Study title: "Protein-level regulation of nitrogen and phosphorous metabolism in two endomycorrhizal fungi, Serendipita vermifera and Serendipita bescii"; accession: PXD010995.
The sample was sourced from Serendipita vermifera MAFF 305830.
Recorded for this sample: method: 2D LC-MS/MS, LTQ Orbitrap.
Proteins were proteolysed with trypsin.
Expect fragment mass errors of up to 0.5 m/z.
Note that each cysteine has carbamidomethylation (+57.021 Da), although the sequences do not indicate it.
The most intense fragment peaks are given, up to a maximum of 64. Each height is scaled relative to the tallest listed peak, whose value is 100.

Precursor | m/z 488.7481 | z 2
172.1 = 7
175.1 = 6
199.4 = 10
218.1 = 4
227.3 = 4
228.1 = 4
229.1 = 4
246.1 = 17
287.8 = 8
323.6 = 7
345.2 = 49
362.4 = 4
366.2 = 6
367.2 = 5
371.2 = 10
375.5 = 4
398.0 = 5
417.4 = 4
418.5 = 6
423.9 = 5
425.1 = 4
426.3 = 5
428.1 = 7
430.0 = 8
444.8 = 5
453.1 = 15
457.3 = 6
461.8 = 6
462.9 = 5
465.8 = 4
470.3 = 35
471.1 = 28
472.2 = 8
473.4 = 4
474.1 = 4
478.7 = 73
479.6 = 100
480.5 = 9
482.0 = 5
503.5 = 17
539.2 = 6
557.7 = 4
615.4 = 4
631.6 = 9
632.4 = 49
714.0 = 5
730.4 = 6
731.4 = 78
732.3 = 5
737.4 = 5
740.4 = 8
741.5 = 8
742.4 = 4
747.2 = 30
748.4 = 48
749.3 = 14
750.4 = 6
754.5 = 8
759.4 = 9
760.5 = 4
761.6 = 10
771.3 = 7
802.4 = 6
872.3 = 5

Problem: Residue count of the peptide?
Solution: 9 residues long.

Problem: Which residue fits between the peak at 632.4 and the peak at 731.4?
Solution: A difference of 99.0 is observed; it matches valine (V), residue mass 99.1.

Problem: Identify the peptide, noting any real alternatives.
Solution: NMVESAAVR
Estimated probability: 0.95

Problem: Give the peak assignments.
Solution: 175.1 is y(1) | 218.1 is a(2) | 229.1 is b(2)-NH3 | 246.1 is b(2) | 345.2 is y(3) or b(3) | 366.2 is y(7)++ | 457.3 is b(4)-NH3 | 474.1 is b(4) | 479.6 is p-H2O++ | 503.5 is y(5) | 632.4 is y(6) | 731.4 is y(7) | 732.3 is y(7) iso1 | 802.4 is b(8)

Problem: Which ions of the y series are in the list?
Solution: y1, y5, y6 and y7.

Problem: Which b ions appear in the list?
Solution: b2, b4 and b8.

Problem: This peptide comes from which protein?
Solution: 40S ribosomal protein S26 (M408DRAFT_191750, A0A0C3B8H3), residues 43 to 51.

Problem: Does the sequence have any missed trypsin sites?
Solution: Missed sites: 0.